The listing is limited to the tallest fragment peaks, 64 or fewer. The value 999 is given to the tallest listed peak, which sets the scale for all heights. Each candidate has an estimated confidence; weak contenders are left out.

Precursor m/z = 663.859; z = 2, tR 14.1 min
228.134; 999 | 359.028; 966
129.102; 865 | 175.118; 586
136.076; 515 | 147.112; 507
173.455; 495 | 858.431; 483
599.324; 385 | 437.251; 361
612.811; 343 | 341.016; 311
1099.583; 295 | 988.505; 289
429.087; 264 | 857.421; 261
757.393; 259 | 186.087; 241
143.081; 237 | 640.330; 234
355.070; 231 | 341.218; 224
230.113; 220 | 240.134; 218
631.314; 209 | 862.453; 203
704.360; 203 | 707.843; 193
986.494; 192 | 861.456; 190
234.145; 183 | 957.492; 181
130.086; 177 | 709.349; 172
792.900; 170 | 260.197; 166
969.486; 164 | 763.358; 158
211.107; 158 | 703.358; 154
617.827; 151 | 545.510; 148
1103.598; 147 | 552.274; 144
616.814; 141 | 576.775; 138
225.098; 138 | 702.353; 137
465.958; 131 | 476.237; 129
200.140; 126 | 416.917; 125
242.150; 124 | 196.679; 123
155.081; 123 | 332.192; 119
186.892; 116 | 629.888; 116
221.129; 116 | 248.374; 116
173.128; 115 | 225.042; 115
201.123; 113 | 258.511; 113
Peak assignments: y1 +R (175.118), y5 (599.324), y7 +GT (757.393), y9 +QT (986.494), y10 +I (1099.583), b2 +VQ (228.134), b3 +I (341.218), b2-NH3 (211.107), a2 (200.140)
Suggested sequence: VQIQTGTPAQQR (very strong, 99%)
Modified residues: none
Chemical formula: C55H95N19O19
Matched intensity: 21%
Measured neutral mass: 1325.703 Da
Order taken from the database: V1-Q2, Q4-T5, G6-T7, P8-Q11

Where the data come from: Digestion was done with trypsin. Fragment spectra were generated by HCD and measured on Orbitrap Fusion.